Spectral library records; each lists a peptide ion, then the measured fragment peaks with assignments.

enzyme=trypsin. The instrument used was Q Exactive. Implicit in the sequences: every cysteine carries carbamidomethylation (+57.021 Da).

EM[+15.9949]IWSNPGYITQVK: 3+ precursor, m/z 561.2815
101.07 15 immonium Q
102.06 7 a1
110.07 6
119.05 5
119.08 7
127.09 12 int PG-CO
129.10 19 y1-H2O
130.07 31
130.09 16 y1-NH3
132.08 7
136.08 100 immonium Y
139.05 4
139.09 7
141.10 10
147.11 26 y1
155.08 23 int PG
159.09 51 immonium W
167.08 31
169.13 4
170.06 4
178.05 5
185.09 5
195.08 39
196.06 22
197.13 6
200.14 4
212.10 6 int NP
213.09 11 b2-CH4SO
221.09 7 int GY
230.11 29 int TQ
235.07 6
239.15 15
246.18 26 y2
249.16 16 int YI-CO
259.07 62 b2-H2O
272.17 9 int IW-CO
274.12 6 int WS
277.09 48 b2
277.15 7 int YI
280.17 5
300.17 12 int IW
318.15 20 int PGY
325.19 11 int ITQ-H2O
329.18 8 int TQV
343.20 8 int ITQ
344.16 19
356.23 10 y3-H2O
357.21 13 y3-NH3
372.16 20 b3-H2O
374.24 10 y3
390.17 27 b3
403.24 5
465.25 7
475.29 57 y4
493.25 6
494.24 5
530.24 6
558.24 11 b4-H2O
576.25 7 b4
588.37 45 y5
660.33 4
751.44 33 y6
808.46 47 y7
905.51 55 y8
Confidence in the match: 99%

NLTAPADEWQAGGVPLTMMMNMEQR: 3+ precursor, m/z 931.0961
200.14 8 a2
211.14 8 int PL
213.16 3
228.13 7 b2
243.13 2
284.12 3 int PAD
294.18 5 int PLT-H2O
303.18 5 y2
304.17 2
311.17 6 b3-H2O
312.19 5 int PLT
329.18 2 b3
382.21 5 b4-H2O
413.17 5 int PADE
432.22 2 y3
498.28 2
563.26 2 y4
599.25 3 int PADEW
677.30 9 y5
717.38 2
727.31 7 int PADEWQ
748.40 2
794.37 2 b8-H2O
798.34 5
808.35 16 y6
812.38 2 b8
830.46 3
849.45 3
912.38 3
939.39 19 y7
962.53 2
980.45 2 b9-H2O
983.45 3
1011.45 4
1019.55 15
1031.59 2
1070.43 14 y8
1072.42 3
1108.50 2 b10-H2O
1118.62 4
1146.61 3
1171.47 32 y9
1232.67 8
1252.68 5
1275.66 3
1284.56 6 y10
1294.58 2 b13-NH3
1306.57 3
1311.60 3 b13
1363.60 4 y11-H2O
1364.59 7 y11-NH3
1381.61 100 y11
1392.66 2 b14-H2O
1393.65 2 b14-NH3
1395.73 6
1406.69 5
1410.67 2 b14
1420.66 3
1535.72 2
1558.79 2
1594.73 5 y14
1665.77 5 y15
1667.75 2
1705.95 2
Confidence in the match: 99%

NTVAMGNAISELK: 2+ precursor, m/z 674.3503
101.07 8
104.05 13 immonium M
120.08 18
129.07 20
129.10 43 y1-H2O
130.09 17 y1-NH3
136.08 86
143.08 34
143.12 14 int VA-CO
147.11 36 y1
159.08 50
171.11 10 int VA
172.07 20 int GN
173.13 25 int TV-CO
175.12 27
183.11 10 int TV-H2O
187.14 9
188.10 84 a2
197.13 7
198.09 98 b2-H2O
199.07 15 b2-NH3
201.12 18 int TV
215.14 14
216.10 100 b2
217.08 11 int SE
238.12 15
243.11 23 int GNA
249.16 10
251.10 41
260.20 39 y2
261.15 51
269.16 23
270.14 7
274.10 97
279.14 8
287.17 7 a3
297.15 55 b3-H2O
303.11 7 int MGN
315.17 40 b3
341.14 42
374.15 23 int AMGN
386.20 16 b4
409.17 18
431.26 17
445.19 17
476.27 71 y4
541.28 12
589.35 25 y5
605.34 46
660.39 14 y6
669.34 14
733.40 80
797.39 27
831.46 58 y8
846.48 45
910.47 7
962.50 36 y9
971.48 9
1009.54 12
1033.53 53 y10
1034.53 28
1124.57 13
1125.55 8
1132.60 22 y11
Confidence in the match: 99%

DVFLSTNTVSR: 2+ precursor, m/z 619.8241
102.06 1
110.07 4
112.02 2
119.05 2
120.08 100 immonium F
127.09 3
129.10 12
130.09 4
133.04 3
136.08 28
141.10 2
142.09 2
147.11 4
159.08 4
159.09 2
169.10 2
173.13 6 int LS-CO
175.12 6 y1
183.11 2 int LS-H2O
185.09 2
187.11 49 a2
200.14 2
201.12 4 int LS
205.10 2
215.10 40 b2
233.17 15 int FL-CO
261.16 6 int FL
262.15 3 y2
266.16 2
271.14 2
317.15 4 int TNT
324.10 5
344.19 3 y3-NH3
362.17 14 b3
386.17 2
404.18 3 int STNT
448.07 3
462.26 2 y4
482.17 3
485.24 3
568.31 2
576.31 4 y5
617.81 2
677.36 21 y6
726.39 4
728.36 4
746.38 4 y7-H2O
748.34 5
762.14 2
764.39 85 y7
827.43 3
877.48 32 y8
1024.54 21 y9
1025.53 5
Confidence in the match: 99%

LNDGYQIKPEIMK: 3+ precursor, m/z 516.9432
101.07 14 immonium Q
104.05 20 immonium M
110.07 9
112.01 4
112.01 4
120.08 19
129.07 3
129.10 76 y1-H2O
130.09 35 y1-NH3
136.08 100 immonium Y
141.10 3
147.11 55 y1
181.10 4
183.11 38
185.06 3
193.10 10 int GY-CO
194.08 4
197.13 4
199.11 5 int PE-CO
200.14 6 a2
211.11 12 b2-NH3
213.05 3
214.16 6
215.14 4
221.09 4 int GY
227.10 31 int PE
228.13 7 b2
230.08 46 int ND
242.19 3 int IK
278.15 28 y2
287.10 16 int NDG
292.13 12 int YQ
308.13 4
318.11 5
335.56 3
336.12 6 int DGY
340.19 37 int PEI
348.64 3
349.15 16 int GYQ
387.13 6
391.24 8 y3
410.81 4
422.17 5
433.14 5
448.06 4
450.16 6 int NDGY
468.28 9 int IKPE
471.23 5 int PEIM
484.78 5 y8-H2O(2+)
510.70 3
599.32 7 y5-H2O
617.33 88 y5
692.40 4
718.36 4 y12(2+)
745.43 35 y6
840.47 5
858.50 17
969.54 7 y8-NH3
970.55 11
1493.56 6
Confidence in the match: 99%